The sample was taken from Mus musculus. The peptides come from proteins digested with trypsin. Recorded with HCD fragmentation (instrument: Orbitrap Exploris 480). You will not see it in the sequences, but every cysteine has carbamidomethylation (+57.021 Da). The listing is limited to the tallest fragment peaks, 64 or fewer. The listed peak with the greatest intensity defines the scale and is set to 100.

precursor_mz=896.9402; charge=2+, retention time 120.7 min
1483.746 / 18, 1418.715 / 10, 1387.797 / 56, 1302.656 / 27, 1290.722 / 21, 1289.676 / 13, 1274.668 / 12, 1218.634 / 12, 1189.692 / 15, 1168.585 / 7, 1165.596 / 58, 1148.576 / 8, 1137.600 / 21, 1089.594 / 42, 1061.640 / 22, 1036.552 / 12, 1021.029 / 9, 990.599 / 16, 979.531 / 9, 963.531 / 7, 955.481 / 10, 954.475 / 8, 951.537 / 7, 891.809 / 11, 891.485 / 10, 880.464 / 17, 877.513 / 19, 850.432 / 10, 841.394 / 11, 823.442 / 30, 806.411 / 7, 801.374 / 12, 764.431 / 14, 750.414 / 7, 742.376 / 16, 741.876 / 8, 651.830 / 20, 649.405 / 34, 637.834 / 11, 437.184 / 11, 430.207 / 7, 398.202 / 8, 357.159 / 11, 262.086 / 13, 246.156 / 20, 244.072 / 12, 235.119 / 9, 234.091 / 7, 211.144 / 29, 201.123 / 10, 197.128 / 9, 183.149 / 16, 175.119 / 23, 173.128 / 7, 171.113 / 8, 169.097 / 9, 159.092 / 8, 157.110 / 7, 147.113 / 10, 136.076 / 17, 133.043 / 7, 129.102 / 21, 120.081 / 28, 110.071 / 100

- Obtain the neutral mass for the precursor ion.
  1791.866 Da. Working: subtract the proton mass 1.00728 from the m/z, then multiply by 2.

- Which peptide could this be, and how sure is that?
  CTIEAEPLEIIYDAR
Reliability: confident, 99%

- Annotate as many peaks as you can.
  {"133.043": "a1", "136.076": "imm. Y", "157.110": "y1-H2O", "175.119": "y1", "234.091": "a2", "244.072": "b2-H2O", "246.156": "y2", "262.086": "b2", "357.159": "b3-H2O", "750.414": "y6", "1089.594": "y9", "1218.634": "y10", "1289.676": "y11", "1418.715": "y12"}

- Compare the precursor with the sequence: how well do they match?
  Calculated m/z 896.9429 implies an error of -3.0 ppm.

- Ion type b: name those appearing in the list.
  b2.